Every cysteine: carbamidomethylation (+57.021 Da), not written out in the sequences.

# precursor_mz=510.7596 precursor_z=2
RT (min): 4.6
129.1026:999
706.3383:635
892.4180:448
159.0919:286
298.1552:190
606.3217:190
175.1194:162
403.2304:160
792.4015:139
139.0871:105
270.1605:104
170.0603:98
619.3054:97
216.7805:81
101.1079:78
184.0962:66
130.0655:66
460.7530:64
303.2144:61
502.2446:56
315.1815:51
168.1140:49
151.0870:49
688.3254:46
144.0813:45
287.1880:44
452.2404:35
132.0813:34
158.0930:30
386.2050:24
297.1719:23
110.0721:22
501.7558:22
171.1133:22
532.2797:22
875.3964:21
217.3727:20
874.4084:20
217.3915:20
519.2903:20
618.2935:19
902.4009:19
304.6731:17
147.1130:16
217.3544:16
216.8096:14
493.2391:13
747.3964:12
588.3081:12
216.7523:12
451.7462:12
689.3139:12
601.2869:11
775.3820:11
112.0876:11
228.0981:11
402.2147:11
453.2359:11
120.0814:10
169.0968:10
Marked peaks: 175.1194: y1 +R | 403.2304: y2 +K[Succinyl] | 619.3054: y4 +SE | 706.3383: y5 +S | 892.4180: y6 +W | 315.1815: b2 +KW | 402.2147: b3 +S | 618.2935: b5 +SE | 158.0930: y1-NH3 | 386.2050: y2-NH3 | 688.3254: y5-H2O | 689.3139: y5-NH3 | 874.4084: y6-H2O | 875.3964: y6-NH3 | 297.1719: b2-H2O | 298.1552: b2-NH3 | 101.1079: a1 | 287.1880: a2 | 501.7558: prec-H2O++ | 502.2446: prec-NH3++ | 112.0876: imm. R-NH3 | 159.0919: imm. W
First choice: KWSSEK[Succinyl]R
P(correct): 99%
Chemical formula: C44H69N13O15
Calculated mass: 1019.5036 Da
Explained intensity: 49%
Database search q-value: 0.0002
Residues the ladder does not order: S4-E5

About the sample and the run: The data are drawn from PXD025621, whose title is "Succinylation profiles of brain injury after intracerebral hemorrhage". Source species: Mus musculus. Brain tissue lysed in urea buffer with nicotinamide and trichostatin A, trypsin-digested, succinyllysine peptides enriched with antibody beads, C18 ZipTip desalting; EASY-nLC 1200 reverse-phase gradient, Q Exactive HF(-X) data-dependent HCD, label-free quantification. Sample conditions: strain: C57BL/6; material: brain tissue; treatment: sham (saline injection); time: 3 days after surgery; extract: succinyllysine-enriched peptides. Proteins were proteolysed with trypsin. Fragment spectra were generated by HCD and measured on Q Exactive HF.